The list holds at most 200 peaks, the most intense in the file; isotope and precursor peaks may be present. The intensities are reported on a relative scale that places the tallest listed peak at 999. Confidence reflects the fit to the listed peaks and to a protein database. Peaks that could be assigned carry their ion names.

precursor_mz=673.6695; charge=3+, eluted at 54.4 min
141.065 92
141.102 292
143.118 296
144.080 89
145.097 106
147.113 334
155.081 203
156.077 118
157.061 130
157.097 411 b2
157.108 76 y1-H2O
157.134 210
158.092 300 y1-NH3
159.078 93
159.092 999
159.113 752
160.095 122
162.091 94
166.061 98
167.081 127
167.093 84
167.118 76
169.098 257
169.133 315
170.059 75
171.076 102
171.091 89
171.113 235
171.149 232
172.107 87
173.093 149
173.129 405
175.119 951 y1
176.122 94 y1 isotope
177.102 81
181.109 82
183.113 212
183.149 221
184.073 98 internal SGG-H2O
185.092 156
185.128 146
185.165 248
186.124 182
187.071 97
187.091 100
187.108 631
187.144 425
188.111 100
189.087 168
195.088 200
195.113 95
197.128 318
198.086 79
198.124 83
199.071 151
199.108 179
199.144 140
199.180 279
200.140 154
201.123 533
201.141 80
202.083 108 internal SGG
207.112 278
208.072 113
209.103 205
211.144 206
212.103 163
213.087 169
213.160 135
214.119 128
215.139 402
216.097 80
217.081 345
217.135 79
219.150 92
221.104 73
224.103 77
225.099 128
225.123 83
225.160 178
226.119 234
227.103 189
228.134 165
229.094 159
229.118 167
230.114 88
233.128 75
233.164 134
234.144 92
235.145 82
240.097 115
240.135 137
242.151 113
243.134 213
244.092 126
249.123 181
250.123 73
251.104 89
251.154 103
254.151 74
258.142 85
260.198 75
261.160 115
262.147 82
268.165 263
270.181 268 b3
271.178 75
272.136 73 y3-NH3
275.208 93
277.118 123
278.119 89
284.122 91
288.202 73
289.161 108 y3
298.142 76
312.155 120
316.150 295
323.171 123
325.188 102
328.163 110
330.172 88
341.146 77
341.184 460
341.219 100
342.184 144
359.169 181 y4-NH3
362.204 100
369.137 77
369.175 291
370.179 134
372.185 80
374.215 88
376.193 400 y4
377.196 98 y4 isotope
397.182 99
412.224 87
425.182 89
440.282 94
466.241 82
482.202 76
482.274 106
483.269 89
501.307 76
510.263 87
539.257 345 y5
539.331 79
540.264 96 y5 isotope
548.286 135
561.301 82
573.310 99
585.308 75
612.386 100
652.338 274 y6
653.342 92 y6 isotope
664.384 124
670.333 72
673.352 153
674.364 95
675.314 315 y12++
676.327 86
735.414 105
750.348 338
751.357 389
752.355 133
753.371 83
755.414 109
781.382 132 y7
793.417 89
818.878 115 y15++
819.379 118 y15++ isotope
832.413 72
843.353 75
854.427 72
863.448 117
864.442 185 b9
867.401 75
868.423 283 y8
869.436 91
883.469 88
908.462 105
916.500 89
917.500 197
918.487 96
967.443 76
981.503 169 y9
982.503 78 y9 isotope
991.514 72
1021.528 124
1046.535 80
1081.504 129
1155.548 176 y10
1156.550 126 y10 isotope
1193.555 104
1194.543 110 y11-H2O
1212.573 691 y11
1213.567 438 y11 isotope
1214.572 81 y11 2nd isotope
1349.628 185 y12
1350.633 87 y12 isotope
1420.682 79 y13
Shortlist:
1. VGLISEAHGC[Propionamide]LSELYSGGR - fairly confident, 90%
Theoretical neutral mass: 2017.9891 Da | Precursor error: -1.2 ppm | Matched intensity: 22% | Bonds covered: 15 of 18 | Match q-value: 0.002 | Observed mass: 2017.987 Da | Order not fixed by the main ion series: V1-G2, S5-E6

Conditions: The digestion used trypsin. Peptides were fragmented with HCD.